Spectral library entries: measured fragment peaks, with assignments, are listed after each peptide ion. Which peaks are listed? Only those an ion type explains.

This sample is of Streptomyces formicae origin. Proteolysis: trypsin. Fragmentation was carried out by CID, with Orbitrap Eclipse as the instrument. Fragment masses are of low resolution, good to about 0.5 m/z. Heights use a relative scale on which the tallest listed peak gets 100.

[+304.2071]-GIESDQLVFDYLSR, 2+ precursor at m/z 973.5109
362.25 <10> b1;
475.28 <13> b2;
520.21 <6> y4-H2O;
538.26 <79> y4;
539.08 <7> y4 M+1;
604.25 <14> b3;
653.30 <11> y5;
691.47 <7> b4;
800.38 <21> y6;
806.39 <78> b5;
807.31 <6> b5 M+1;
899.56 <25> y7;
900.72 <7> y7 M+1;
964.41 <9> parent-H2O++;
1012.51 <11> y8;
1047.58 <25> b7;
1123.64 <14> y9-NH3;
1140.52 <76> y9;
1141.50 <24> y9 M+1;
1146.61 <36> b8;
1147.51 <7> b8 M+1;
1255.52 <10> y10;
1293.66 <16> b9;
1342.60 <30> y11;
1343.54 <9> y11 M+1;
1408.66 <100> b10;
1471.66 <26> y12;
1472.55 <8> y12 M+1;
1571.69 <11> b11;
1584.73 <7> y13;
1771.82 <8> b13
Reliability: firm, 99%

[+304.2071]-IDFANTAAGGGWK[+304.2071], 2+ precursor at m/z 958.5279
390.26 <8> a1;
418.27 <23> b1;
451.31 <40> y1;
533.30 <73> b2;
637.44 <18> y2;
680.42 <27> b3;
694.44 <19> y3;
751.46 <67> y4 or b4;
808.47 <80> y5;
809.46 <12> y5 M+1;
837.42 <10> a5;
865.50 <34> b5;
879.51 <58> y6;
880.59 <10> y6 M+1;
950.46 <22> y7;
966.44 <15> b6;
1019.47 <21> b7-H2O;
1037.56 <39> b7;
1051.57 <30> y8;
1108.59 <67> b8;
1109.67 <18> b8 M+1;
1165.58 <75> y9;
1166.56 <13> y9 M+1;
1222.64 <21> b10;
1236.64 <32> y10;
1279.62 <20> b11;
1366.72 <8> y11-NH3;
1383.73 <100> y11;
1384.70 <20> y11 M+1;
1437.64 <11> a12;
1465.68 <38> b12;
1466.69 <9> b12 M+1;
1498.74 <74> y12;
1499.68 <19> y12 M+1
Reliability: firm, 99%

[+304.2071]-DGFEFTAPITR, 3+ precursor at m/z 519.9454
243.61 <10> y4++;
403.21 <20> y7++;
450.69 <18> b5++;
467.72 <6> y8++;
477.22 <6> b2;
486.30 <100> y4;
487.24 <22> y4 M+1;
492.24 <66> b6-H2O++;
501.26 <45> b6++;
514.01 <42> parent-H2O+++;
527.71 <46> b7-H2O++;
536.75 <17> b7++;
541.37 <10> y9++;
557.33 <26> y5;
558.29 <5> y5 M+1;
624.26 <12> b3;
658.39 <18> y6;
659.33 <5> y6 M+1;
753.38 <38> b4;
754.37 <11> b4 M+1;
805.42 <7> y7
Reliability: firm, 99%

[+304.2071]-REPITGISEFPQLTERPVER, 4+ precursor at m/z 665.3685
500.30 <14> y4;
612.81 <11> y10++;
644.35 <30> b9++;
656.49 <7> y5;
686.37 <15> y11++;
717.93 <28> b10++;
720.50 <14> b16+++;
750.85 <6> y12++;
783.45 <5> b4-NH3;
794.89 <20> y13++;
828.92 <100> b19+++;
879.92 <14> y15++;
930.42 <16> y16++;
941.51 <4> b6-NH3;
982.56 <5> y8-NH3;
1035.53 <22> y18++
Reliability: firm, 99%

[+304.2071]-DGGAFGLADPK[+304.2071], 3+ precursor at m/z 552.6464
274.65 <56> y2++;
405.19 <17> b6++;
451.31 <100> y1;
452.24 <14> y1 M+1;
452.67 <11> y6++ or b7-H2O++;
461.69 <64> b7++;
497.25 <90> b8++;
526.50 <13> y7++;
530.43 <9> y2-H2O;
548.32 <79> y2;
549.35 <12> y2 M+1;
663.36 <39> y3;
664.45 <14> y3 M+1;
734.43 <8> y4;
752.28 <14> b5;
809.47 <23> b6;
810.46 <13> b6 M+1;
1108.50 <16> b9;
1109.49 <13> b9 M+1
Reliability: firm, 99%

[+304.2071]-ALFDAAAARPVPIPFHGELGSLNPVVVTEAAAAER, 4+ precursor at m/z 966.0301
588.31 <3> y6;
694.43 <2> b11++;
751.31 <8> b4;
760.34 <9> b19+++;
779.41 <14> b20+++;
799.29 <8> b13++;
808.41 <20> b21+++;
818.28 <4> y8;
839.91 <20> y17-H2O++ or b22-H2O+++;
845.98 <10> b22+++;
884.16 <100> b23+++;
917.44 <9> y9;
918.37 <4> y9 M+1;
1016.51 <8> y10;
1115.59 <3> y11;
1212.64 <30> y12;
1213.61 <20> y12 M+1;
1325.18 <2> b23++;
1326.66 <18> y13;
1327.69 <11> y13 M+1;
1439.75 <3> y14;
1440.77 <3> y14 M+1;
1583.78 <4> y16;
1584.81 <4> y16 M+1
Reliability: firm, 99%